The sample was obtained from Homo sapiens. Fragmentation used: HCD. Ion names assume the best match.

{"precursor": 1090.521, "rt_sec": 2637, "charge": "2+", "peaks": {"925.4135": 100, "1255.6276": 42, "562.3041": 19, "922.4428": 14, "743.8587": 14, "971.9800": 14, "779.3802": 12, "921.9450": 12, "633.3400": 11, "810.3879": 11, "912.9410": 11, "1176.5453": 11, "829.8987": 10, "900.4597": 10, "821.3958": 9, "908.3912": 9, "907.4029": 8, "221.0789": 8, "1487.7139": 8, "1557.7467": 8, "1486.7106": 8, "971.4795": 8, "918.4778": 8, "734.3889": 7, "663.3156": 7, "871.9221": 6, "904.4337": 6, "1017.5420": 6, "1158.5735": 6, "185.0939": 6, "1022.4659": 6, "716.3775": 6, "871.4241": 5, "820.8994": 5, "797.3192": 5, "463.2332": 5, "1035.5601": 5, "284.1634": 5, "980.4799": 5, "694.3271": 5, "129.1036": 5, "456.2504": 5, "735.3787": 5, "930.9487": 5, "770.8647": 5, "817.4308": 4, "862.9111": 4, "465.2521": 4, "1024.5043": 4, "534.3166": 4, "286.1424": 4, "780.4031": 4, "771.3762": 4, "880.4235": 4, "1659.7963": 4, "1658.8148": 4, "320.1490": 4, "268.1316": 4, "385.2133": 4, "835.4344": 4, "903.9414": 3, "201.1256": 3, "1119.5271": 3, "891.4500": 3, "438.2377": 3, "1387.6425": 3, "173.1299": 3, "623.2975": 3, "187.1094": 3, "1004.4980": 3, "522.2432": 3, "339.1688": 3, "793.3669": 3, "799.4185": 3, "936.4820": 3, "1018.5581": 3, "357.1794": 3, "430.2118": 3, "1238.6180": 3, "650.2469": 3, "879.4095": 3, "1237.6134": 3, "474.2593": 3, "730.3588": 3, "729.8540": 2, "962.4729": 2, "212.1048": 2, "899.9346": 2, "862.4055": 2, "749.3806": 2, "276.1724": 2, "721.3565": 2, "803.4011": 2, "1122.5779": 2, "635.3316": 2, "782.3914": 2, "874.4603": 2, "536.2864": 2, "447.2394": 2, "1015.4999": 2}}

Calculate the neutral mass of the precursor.
Multiplying (m/z − 1.00728) by 2 gives a neutral mass of 2179.027 Da.

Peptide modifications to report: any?
No, none.

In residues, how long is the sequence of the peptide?
Length: 21 residues.

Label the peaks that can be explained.
173.1299 → int. TV-CO
187.1094 → int. VS
201.1256 → int. TV
212.1048 → int. PN
221.0789 → y2
276.1724 → b2
320.1490 → y3
430.2118 → b4-NH3
447.2394 → b4
463.2332 → int. PPGPN
465.2521 → int. PGPNV
522.2432 → y5
536.2864 → int. PGPNVA
562.3041 → int. PPGPNV
623.2975 → y6
663.3156 → b6
694.3271 → y7
743.8587 → b14^2
770.8647 → b15-NH3^2
779.3802 → b15^2
782.3914 → a7
793.3669 → b7-NH3
810.3879 → b7
820.8994 → b16-H2O^2
821.3958 → b16-NH3^2
829.8987 → b16^2
871.4241 → b17-H2O^2
871.9221 → b17-NH3^2
880.4235 → b17^2
907.4029 → b8-H2O
908.3912 → b8-NH3
921.9450 → b18-H2O^2
922.4428 → b18-NH3^2
925.4135 → b8
930.9487 → b18^2
971.4795 → b19-H2O^2
971.9800 → b19-NH3^2
980.4799 → b19^2
1004.4980 → y10
1022.4659 → b9
1119.5271 → b10
1158.5735 → y12
1176.5453 → b11
1237.6134 → y13-H2O
1238.6180 → y13-H2O M+1
1255.6276 → y13
1387.6425 → b13
1486.7106 → b14
1487.7139 → b14 M+1
1557.7467 → b15

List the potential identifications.
KFGNSEFDPPGPNVATTTVSD (confidence 0.99)

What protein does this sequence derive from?
Eukaryotic translation initiation factor 3 subunit G (EIF3G, O75821), residues 104 to 124.

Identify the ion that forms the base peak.
You are looking at b8 at m/z 925.4135, which corresponds to the first 8 residues (KFGNSEFD), charge 1+.